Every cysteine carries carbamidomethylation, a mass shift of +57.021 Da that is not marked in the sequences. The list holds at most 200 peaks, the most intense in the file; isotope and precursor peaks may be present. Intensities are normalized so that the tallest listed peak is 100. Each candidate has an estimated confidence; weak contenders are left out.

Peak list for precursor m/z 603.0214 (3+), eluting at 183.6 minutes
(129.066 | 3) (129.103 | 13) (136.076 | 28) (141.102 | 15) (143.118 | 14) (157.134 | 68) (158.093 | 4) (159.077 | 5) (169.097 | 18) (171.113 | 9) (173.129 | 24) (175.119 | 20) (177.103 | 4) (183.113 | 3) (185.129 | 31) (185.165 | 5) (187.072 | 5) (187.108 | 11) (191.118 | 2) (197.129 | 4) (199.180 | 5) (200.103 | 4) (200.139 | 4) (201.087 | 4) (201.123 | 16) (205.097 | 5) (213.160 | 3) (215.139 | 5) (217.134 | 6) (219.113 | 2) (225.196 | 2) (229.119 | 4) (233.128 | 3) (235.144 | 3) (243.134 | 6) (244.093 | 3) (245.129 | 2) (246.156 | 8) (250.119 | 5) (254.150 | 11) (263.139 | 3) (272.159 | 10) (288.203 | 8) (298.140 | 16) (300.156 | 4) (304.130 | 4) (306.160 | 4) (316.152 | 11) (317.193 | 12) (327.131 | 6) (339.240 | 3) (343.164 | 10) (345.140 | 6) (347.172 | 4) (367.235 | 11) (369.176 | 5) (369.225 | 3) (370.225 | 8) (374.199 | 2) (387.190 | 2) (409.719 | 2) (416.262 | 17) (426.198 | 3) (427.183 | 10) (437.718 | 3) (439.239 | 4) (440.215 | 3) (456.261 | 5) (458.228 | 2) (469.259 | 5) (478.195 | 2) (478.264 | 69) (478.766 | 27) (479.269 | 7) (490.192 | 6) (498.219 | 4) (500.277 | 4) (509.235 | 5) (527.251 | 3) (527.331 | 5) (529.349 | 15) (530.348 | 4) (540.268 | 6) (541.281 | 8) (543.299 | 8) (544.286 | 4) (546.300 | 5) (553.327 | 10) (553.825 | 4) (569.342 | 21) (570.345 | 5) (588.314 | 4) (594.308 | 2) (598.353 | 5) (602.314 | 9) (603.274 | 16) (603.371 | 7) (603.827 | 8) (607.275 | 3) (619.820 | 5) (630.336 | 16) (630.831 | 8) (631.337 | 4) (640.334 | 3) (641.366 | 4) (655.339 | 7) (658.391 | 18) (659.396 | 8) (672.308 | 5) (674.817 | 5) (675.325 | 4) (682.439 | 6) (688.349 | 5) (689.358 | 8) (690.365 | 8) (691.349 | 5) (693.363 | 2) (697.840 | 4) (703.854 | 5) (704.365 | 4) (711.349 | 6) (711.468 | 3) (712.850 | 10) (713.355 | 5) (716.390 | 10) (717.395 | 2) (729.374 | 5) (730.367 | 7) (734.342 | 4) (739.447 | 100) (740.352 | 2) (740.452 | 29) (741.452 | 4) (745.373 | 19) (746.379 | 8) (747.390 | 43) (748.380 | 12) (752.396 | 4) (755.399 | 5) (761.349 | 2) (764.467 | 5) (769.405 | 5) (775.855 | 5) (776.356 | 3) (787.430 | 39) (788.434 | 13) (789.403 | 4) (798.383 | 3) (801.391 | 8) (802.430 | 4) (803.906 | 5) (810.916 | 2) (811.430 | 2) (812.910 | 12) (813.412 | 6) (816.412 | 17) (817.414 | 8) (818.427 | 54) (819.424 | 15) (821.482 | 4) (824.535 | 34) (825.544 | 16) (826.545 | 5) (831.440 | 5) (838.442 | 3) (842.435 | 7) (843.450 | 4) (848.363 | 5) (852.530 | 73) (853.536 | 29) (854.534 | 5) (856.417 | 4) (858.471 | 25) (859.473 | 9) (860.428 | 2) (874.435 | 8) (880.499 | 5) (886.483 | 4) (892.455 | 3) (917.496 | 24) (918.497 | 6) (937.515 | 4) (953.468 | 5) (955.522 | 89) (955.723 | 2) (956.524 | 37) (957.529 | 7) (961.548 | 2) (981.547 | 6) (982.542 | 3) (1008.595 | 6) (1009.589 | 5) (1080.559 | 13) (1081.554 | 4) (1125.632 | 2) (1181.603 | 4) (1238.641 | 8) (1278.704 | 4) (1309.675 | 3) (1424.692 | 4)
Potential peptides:
1. RVAELLGLPAEELVAAR | 99%
PTMs: none; Molecular formula: C80H139N23O24; Measured neutral mass: 1806.042 Da
Identified fragments: 158.093 -> y1-NH3+; 175.119 -> y1+; 246.156 -> y2+; 298.140 -> PAE internal; 300.156 -> VAE internal; 317.193 -> y3+; 370.225 -> b7++; 416.262 -> y4+; 427.183 -> PAEE internal; 456.261 -> b4+; 469.259 -> y9-H2O++; 478.264 -> y9++; 478.766 -> y9++ M+1; 479.269 -> y9++ M+2; 529.349 -> y5+; 530.348 -> y5+ M+1; 540.268 -> PAEEL internal; 569.342 -> b5+; 570.345 -> b5+ M+1; 641.366 -> y6-NH3+; 658.391 -> y6+; 659.396 -> y6+ M+1; 739.447 -> b7+; 740.452 -> b7+ M+1; 741.452 -> b7+ M+2; 787.430 -> y7+; 788.434 -> y7+ M+1; 824.535 -> a8+; 825.544 -> a8+ M+1; 826.545 -> a8+ M+2; 852.530 -> b8+; 853.536 -> b8+ M+1; 854.534 -> b8+ M+2; 858.471 -> y8+; 859.473 -> y8+ M+1; 937.515 -> y9-H2O+; 955.522 -> y9+; 956.524 -> y9+ M+1; 957.529 -> y9+ M+2; 1125.632 -> y11+; 1278.704 -> b12+

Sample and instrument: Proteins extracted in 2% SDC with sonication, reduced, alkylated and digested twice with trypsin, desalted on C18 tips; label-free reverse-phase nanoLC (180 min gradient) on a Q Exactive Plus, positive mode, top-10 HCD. Sample details: organism: Synechococcus; treatment: cyanophage infection. Digestion was done with trypsin. The method of fragmentation was HCD.